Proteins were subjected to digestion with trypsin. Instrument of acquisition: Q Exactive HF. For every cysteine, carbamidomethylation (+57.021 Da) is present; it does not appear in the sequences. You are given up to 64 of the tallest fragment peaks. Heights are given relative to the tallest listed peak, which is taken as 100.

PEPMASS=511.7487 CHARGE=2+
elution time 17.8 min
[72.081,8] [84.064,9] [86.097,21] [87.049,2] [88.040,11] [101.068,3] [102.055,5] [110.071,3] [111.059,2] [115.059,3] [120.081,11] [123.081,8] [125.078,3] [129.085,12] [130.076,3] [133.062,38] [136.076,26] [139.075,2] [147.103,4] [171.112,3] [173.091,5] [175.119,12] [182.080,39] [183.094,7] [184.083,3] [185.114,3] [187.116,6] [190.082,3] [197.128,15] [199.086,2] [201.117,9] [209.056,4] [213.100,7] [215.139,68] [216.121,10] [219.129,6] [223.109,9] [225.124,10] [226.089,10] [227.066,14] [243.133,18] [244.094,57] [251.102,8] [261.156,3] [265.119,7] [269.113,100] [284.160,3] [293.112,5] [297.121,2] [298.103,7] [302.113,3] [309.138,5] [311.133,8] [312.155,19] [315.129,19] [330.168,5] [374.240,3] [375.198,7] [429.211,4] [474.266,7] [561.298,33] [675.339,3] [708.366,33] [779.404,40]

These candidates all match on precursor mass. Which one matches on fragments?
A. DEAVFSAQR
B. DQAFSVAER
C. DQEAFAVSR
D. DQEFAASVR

B, i.e. DQAFSVAER. The number of matched b and y ions is 1 for A, 8 for B, 3 for C and 3 for D.

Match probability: 99%
Peak annotations: b2 (244.094); y7 (779.404); y5 (561.298); y6 (708.366); b3 (315.129); b2-NH3 (227.066); y1 (175.119); a1 (88.040); F immonium (120.081); V immonium (72.081); y4 (474.266); y3 (375.198); b3-NH3 (298.103); E immonium (102.055); b3-H2O (297.121)